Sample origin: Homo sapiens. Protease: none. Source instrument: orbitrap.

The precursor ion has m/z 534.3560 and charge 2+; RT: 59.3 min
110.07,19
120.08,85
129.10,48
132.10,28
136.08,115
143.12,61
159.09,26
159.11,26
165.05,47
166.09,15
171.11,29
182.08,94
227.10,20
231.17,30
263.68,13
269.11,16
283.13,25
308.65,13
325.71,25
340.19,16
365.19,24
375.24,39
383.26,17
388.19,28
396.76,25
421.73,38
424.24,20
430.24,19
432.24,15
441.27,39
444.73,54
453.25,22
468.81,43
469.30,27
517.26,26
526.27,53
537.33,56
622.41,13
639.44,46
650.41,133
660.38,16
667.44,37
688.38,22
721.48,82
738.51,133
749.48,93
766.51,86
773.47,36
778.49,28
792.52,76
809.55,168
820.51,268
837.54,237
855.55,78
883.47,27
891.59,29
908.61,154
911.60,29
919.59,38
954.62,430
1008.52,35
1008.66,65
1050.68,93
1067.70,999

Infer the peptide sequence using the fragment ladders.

A precursor at m/z 534.3560 with charge 2+ means a neutral mass of 1066.697 Da.

Starting from water plus a proton (19.018), the y series reads from the C-terminus:
y1 132.10: +113.08 = L/I
y2 231.17: +99.07 = V
y 911.60: +680.43 = an open gap
What is left from the last y ion to MH+: 156.10 = R

The b ions, taken from the N-terminus, build up from a proton (1.007):
b 441.27: +440.26 = an open gap
b 667.44: +226.17 = perhaps L/I + L/I
b 766.51: +99.07 = V
b 837.54: +71.03 = A
Subtracting water and the last b ion from MH+: 212.15 = a gap that may be L/I + V (this step gives no order)

From b 441.27, y 911.60 and the neutral mass: 284.16 = a gap that may be Q + R (this step gives no order)

These singly charged ions give only part of the sequence: R<284.16><226.17>VAVL. Leu and Ile weigh the same, so both are written L.

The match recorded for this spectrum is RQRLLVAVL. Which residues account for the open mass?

QR accounts for the 284.16 gap (calc. 284.160).
LL accounts for the 226.17 gap (calc. 226.168).
Its calculated mass is 1066.697 Da, and the precursor gives 1066.697.

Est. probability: 0.99
Fragment annotation: 132.10: y1+, 231.17: y2+, 325.71: b5-NH3++, 375.24: b6-NH3++, 383.26: y4-H2O+, 424.24: b3-NH3+, 441.27: b3+, 468.81: b8++, 537.33: b4-NH3+, 639.44: a5+, 650.41: b5-NH3+, 667.44: b5+, 738.51: a6+, 749.48: b6-NH3+, 766.51: b6+, 809.55: a7+, 820.51: b7-NH3+, 837.54: b7+, 911.60: y8+, 919.59: b8-NH3+, 1067.70: parent+